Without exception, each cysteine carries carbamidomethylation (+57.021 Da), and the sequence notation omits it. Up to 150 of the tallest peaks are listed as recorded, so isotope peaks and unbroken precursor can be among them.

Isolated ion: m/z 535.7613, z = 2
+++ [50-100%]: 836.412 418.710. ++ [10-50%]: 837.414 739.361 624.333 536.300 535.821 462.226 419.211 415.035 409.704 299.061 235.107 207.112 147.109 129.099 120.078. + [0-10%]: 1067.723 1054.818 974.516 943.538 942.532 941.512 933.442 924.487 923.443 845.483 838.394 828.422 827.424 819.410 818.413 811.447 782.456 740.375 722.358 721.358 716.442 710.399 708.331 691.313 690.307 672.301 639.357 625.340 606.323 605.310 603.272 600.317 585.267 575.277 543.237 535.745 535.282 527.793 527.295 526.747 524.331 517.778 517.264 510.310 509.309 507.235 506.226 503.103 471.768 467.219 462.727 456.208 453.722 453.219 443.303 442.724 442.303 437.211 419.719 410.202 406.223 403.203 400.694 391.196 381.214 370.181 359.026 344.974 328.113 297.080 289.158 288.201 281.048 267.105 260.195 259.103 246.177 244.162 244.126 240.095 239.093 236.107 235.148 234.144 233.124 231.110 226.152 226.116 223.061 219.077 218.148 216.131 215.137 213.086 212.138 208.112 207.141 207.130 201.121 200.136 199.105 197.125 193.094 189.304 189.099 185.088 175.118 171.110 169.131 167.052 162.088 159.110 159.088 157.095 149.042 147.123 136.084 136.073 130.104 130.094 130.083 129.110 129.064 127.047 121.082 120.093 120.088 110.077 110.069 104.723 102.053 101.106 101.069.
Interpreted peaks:
* 234.14 = y2 +SK
* 381.21 = y3 +F
* 509.31 = y4 +K
* 624.33 = y5 +D
* 739.36 = y6 +D
* 370.18 = y6^2+
* 836.41 = y7 +P
* 418.71 = y7^2+
* 923.44 = y8 +S
* 462.23 = y8^2+
* 235.11 = b2 +FS
* 690.31 = b6
* 216.13 = y2-H2O
* 606.32 = y5-H2O
* 409.70 = y7-H2O^2+
* 453.22 = y8-H2O^2+
* 672.30 = b6-H2O
* 207.11 = a2
* 213.09 = int. PD
* 244.13 = int. DK
* 328.11 = int. PDD
* 391.20 = int. DKF
* 456.21 = int. PDDK
* 506.23 = int. DDKF
* 603.27 = int. PDDKF
* 101.11 = imm. K
* 120.08 = imm. F
* 121.08 = imm. F 13C
* 235.15 = y2 13C
* 410.20 = y7-H2O^2+ 13C
* 419.21 = y7^2+ 13C
* 453.72 = y8-H2O^2+ 13C
* 462.73 = y8^2+ 13C
* 510.31 = y4 13C
* 625.34 = y5 13C
* 691.31 = b6 13C
* 837.41 = y7 13C
Call: FSPDDKFSK (prob. 0.99)
Chemical formula: C49H71N11O16
Theoretical neutral mass: 1069.5080 Da
Mass error: +0.0 ppm
Matched intensity: 55%
Cleavages seen: 7 of 8
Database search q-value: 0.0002
Observed mass: 1069.508 Da
Stretches of unproven order: S8-K9

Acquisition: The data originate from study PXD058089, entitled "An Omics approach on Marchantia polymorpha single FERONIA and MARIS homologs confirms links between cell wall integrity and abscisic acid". The sample comes from Marchantia polymorpha. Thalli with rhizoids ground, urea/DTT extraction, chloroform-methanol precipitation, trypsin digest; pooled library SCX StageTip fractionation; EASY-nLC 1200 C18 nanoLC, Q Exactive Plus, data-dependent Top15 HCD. Recorded for this sample: run type: fraction series; material: thallus with rhizoids; pooled conditions: Tak-1, Tak-2, Mpfer-1, Mpmri-1; extract: strong cation exchange fractionation; fraction: SCX fraction 8. The protease used was trypsin. These are HCD spectra acquired on Q Exactive Plus.